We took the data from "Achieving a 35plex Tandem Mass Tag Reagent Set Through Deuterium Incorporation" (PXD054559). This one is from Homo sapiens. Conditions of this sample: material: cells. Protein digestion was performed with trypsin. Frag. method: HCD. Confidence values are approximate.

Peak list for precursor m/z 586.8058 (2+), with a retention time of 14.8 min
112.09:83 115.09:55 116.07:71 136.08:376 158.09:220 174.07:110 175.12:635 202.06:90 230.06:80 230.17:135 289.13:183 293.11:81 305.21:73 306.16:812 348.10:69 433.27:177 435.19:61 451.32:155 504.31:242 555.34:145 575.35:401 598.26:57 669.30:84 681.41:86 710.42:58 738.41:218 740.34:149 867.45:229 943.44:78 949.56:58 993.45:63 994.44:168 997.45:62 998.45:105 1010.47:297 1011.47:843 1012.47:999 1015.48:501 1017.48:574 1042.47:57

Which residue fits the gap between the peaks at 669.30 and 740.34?
For a gap of 71.04, the match is alanine (A), with residue mass 71.04.

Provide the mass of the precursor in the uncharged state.
1171.597 Da, where the mass equals 2 times (m/z − 1.00728).

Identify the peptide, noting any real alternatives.
[TMTpro]-QAAYEMR
Reliability: 99%

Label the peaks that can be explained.
m/z 112.09: imm. R-NH3
m/z 136.08: imm. Y
m/z 158.09: y1-NH3
m/z 175.12: y1
m/z 289.13: y2-NH3
m/z 293.11: internal YE
m/z 305.21: whole tag
m/z 306.16: y2
m/z 433.27: b1
m/z 435.19: internal AAYE
m/z 504.31: b2
m/z 575.35: b3
m/z 598.26: y4
m/z 669.30: y5
m/z 710.42: a4
m/z 738.41: b4
m/z 740.34: y6
m/z 867.45: b5

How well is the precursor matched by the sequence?
The calculated m/z is 586.8063, so the error is -0.8 ppm.